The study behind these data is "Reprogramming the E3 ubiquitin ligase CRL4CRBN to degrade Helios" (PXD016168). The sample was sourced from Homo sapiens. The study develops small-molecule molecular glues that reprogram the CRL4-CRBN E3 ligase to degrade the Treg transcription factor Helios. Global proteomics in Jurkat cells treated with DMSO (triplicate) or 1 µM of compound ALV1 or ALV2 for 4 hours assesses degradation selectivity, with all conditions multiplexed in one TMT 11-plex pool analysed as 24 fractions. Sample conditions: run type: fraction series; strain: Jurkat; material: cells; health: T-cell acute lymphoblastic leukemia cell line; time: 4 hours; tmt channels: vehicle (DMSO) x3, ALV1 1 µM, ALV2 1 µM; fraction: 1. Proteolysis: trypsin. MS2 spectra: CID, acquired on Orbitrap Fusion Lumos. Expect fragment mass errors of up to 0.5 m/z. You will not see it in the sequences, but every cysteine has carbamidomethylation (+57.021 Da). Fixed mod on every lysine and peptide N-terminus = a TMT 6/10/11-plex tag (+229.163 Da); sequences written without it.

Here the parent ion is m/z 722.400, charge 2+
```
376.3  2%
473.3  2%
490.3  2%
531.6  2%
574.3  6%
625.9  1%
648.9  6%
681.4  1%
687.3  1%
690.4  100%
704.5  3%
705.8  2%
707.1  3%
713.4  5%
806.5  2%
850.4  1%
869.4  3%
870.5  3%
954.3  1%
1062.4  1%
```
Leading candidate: ATGDIYAM[Oxidation]K
ID confidence: 90%
Modifications: oxidation on M8 | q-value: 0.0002 | Taxon: Homo sapiens
Matched peaks: y1 376.3, b4 574.3, p-H2O^2 713.4, y5 870.5